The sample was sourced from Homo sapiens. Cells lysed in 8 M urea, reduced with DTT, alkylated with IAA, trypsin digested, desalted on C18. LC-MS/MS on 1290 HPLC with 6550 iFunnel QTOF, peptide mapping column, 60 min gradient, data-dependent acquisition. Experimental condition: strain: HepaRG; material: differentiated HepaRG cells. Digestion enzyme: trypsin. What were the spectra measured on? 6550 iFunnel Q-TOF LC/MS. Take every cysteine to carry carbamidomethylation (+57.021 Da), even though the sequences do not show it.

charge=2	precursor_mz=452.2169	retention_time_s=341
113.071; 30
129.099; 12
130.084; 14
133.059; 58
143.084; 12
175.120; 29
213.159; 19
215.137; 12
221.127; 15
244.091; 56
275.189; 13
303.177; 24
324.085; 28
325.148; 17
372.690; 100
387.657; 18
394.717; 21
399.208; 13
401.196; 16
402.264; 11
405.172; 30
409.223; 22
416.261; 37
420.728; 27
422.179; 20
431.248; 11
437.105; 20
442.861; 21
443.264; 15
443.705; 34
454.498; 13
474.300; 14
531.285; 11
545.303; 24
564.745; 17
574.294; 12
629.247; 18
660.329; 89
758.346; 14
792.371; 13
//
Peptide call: DGADEIQR 90%
Calculated monoisotopic mass: 902.4094 Da; Mass error: +10.9 ppm; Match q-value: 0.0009; Species: Homo sapiens; Precursor neutral mass: 902.419 Da
What each peak is:
mz,ion
175.120,y1
303.177,y2
416.261,y3
545.303,y4
660.329,y5
244.091,b3